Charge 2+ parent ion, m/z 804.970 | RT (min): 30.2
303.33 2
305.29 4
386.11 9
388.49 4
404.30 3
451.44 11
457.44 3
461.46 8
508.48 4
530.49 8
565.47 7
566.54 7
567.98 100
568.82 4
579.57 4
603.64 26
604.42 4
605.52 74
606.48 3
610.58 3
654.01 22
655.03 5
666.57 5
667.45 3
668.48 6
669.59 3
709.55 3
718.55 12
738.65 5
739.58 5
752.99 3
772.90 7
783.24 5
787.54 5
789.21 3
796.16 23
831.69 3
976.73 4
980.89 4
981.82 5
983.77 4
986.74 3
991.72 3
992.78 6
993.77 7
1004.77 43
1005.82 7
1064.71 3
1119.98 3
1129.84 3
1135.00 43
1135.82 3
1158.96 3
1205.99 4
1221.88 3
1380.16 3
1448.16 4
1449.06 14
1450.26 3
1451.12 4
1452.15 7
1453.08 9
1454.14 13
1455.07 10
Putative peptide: (+42.01)-METAPK(+304.21)PGK(+304.21), confident, 99%
Theoretical neutral mass: 1607.9202 Da | Protein's organism: Homo sapiens | Measured neutral mass: 1607.925 Da
Annotated peaks:
y5(2+)	567.98
y3	605.52
b6	1004.77
y5	1135.00
y6(2+)	603.64
precursor-H2O(2+)	796.16
y7(2+)	654.01
y8(2+)	718.55
y1	451.44
b3-H2O	386.11
b6+i	1005.82
y2	508.48
a6	976.73
y6	1205.99
y3+i	606.48
b6-H2O	986.74
b4-H2O	457.44
y5+i	1135.82
b3	404.30
b2	303.33

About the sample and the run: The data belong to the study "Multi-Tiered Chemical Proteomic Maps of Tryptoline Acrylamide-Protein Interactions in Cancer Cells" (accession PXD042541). Sample species: Homo sapiens. The sample: strain: Ramos; material: cells. The digesting enzyme was trypsin. For these spectra the fragmentation method was CID. Fragment m/z values are accurate only to about 0.5.